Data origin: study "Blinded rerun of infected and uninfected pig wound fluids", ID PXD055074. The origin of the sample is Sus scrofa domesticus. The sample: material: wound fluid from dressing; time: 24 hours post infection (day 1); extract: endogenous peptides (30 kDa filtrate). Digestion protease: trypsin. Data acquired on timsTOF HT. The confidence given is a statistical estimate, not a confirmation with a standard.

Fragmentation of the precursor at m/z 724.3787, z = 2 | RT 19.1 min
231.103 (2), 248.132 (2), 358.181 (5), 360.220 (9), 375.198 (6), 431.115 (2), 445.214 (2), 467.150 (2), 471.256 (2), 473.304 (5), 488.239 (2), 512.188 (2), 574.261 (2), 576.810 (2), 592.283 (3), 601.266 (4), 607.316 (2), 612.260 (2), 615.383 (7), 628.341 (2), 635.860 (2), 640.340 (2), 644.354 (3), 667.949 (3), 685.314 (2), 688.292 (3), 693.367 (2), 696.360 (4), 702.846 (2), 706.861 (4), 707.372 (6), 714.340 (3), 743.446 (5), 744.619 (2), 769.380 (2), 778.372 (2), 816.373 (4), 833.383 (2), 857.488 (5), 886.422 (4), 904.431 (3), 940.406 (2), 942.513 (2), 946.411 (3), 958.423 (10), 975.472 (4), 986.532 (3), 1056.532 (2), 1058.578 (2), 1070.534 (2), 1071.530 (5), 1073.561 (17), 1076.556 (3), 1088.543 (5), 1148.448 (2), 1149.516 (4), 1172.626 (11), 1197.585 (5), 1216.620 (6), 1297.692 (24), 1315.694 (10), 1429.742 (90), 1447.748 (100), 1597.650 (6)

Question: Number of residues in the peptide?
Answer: The peptide is 13 residues long.

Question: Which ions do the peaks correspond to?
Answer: y3 +KVN (360.220) | y4 +L (473.304) | y6 +AA (615.383) | y7 +Q (743.446) | y8 +N (857.488) | y9 +E (986.532) | y10 +S (1073.561) | y11 +V (1172.626) | b3 +QFV (375.198) | b7 (833.383) | b8 +A (904.431) | b9 +A (975.472) | b10 +L (1088.543) | b11 +K (1216.620) | b12 +V (1315.694) | y10-NH3 (1056.532) | b3-NH3 (358.181) | b4-NH3 (445.214) | b5-NH3 (574.261) | b6-NH3 (688.292) | b8-H2O (886.422) | b9-NH3 (958.423) | b10-H2O (1070.534) | b10-NH3 (1071.530) | b12-H2O (1297.692) | p (1447.748)

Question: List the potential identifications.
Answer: QFVSENQAALKVN, probability 0.99

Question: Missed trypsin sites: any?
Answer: 1 missed, following K11.

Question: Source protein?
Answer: NmrA-like family domain-containing protein 1 (LOC110256379, A0A8D1A0W0), residues 287 to 299; it is shared, with other genes numbering 2.

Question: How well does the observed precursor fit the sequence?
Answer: The expected m/z is 724.3806, making the error -2.7 ppm.